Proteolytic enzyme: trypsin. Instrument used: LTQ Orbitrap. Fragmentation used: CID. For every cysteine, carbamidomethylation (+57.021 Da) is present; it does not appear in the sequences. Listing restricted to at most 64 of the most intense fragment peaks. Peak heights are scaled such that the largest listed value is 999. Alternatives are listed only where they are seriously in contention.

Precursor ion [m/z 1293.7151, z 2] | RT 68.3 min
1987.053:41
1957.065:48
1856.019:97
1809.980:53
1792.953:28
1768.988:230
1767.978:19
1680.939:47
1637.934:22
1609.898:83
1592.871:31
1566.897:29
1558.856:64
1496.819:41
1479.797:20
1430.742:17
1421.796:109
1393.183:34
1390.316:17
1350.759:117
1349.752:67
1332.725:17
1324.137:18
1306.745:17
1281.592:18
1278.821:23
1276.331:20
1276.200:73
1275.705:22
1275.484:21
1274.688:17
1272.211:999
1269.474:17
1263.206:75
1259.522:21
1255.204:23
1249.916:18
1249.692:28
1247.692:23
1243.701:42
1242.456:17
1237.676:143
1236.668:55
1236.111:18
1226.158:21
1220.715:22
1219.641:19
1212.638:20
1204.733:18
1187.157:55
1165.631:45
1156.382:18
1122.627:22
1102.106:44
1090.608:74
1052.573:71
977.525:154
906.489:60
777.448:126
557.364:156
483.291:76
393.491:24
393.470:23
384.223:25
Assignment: (carb)-GIGLVFTSPLHALFIAEGYPLSIK 0.80
Observed mass: 2585.416 Da
Fragment matches:
- 384.223: b4
- 483.291: b5
- 557.364: y5
- 777.448: y7
- 906.489: y8
- 977.525: y9
- 1052.573: y19 2+
- 1090.608: y10
- 1102.106: y20 2+
- 1165.631: b11
- 1187.157: y22 2+
- 1236.668: b12
- 1237.676: y11
- 1243.701: y23 2+
- 1349.752: b13
- 1350.759: y12
- 1421.796: y13
- 1496.819: b14
- 1558.856: y14
- 1609.898: b15
- 1680.939: b16
- 1768.988: y16
- 1809.980: b17
- 1856.019: y17
- 1957.065: y18